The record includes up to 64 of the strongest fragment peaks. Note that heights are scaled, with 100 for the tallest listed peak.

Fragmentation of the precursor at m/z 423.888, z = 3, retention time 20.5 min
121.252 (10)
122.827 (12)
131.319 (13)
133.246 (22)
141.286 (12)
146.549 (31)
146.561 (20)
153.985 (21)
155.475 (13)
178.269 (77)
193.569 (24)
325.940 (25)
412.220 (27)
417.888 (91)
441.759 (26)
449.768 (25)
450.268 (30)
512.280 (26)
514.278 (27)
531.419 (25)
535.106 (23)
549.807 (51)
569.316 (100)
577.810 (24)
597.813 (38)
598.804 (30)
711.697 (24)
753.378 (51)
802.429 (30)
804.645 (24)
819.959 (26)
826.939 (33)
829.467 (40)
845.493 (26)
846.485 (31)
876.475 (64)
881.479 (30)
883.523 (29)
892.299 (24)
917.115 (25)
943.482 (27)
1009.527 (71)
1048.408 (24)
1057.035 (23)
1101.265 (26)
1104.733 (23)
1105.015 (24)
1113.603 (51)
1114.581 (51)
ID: ETFEKTKQKM [very high]
Modified residues: none
Calculated monoisotopic mass: 1268.6435 Da
Explained intensity: 27%
Cleavages seen: 6 of 9
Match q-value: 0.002
Protein: Mdm2-binding protein (MTBP, Q96DY7)
Residues: 566-575
Protein's organism: Homo sapiens
Order not fixed by the main ion series: E1-T2, E4-T6
Annotation: p-H2O³⁺ = 417.888, z8²⁺ = 512.280, c9²⁺ = 569.316, c6 = 753.378, z7 = 876.475, c7 = 881.479, c8 = 1009.527

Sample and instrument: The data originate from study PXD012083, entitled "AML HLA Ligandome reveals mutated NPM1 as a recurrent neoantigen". The sample was prepared from Homo sapiens. Sample conditions: clinical group: acute myeloid leukemia; extract: HLA-bound peptides (immunoprecipitation). Enzyme field: none; sample not digested. Fragment ions were generated by EThcD.